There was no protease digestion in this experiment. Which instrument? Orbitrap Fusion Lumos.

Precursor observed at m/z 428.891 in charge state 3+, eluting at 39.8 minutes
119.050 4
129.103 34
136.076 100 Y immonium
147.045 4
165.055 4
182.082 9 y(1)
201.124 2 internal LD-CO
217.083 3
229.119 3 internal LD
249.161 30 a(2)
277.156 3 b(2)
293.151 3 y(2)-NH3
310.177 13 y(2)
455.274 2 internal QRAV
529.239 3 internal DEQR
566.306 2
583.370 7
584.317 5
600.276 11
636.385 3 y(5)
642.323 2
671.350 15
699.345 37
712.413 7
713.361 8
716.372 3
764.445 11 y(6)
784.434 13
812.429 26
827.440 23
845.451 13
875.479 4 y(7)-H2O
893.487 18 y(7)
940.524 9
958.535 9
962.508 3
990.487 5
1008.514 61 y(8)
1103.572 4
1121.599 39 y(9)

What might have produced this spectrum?
YLDEQRAVKY (confidence 99%)